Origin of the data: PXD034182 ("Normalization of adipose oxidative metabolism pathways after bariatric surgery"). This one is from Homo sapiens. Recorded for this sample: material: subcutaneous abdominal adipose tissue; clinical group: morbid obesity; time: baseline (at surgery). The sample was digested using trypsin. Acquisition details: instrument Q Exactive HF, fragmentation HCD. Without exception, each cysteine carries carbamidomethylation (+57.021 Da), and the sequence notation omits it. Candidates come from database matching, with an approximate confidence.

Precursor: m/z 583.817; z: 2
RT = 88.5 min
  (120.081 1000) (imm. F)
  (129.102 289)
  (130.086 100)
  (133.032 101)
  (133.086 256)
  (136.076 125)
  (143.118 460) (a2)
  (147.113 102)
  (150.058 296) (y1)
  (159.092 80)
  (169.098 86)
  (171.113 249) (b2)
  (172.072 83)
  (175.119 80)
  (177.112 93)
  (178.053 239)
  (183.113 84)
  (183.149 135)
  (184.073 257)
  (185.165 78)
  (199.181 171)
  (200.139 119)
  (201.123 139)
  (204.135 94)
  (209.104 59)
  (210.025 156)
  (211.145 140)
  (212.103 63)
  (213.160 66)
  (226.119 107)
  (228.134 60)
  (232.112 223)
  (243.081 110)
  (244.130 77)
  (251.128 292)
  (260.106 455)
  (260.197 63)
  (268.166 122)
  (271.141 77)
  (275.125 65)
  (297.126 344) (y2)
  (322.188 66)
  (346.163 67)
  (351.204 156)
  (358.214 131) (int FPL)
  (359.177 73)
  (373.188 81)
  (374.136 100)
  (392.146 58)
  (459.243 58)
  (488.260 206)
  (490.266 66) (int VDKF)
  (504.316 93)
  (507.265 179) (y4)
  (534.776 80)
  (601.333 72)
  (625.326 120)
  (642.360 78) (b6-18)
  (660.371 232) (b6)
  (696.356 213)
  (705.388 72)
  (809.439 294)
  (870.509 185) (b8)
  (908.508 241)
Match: GLVDKFPLFM
Probability: 60%
Precursor neutral mass: 1165.619 Da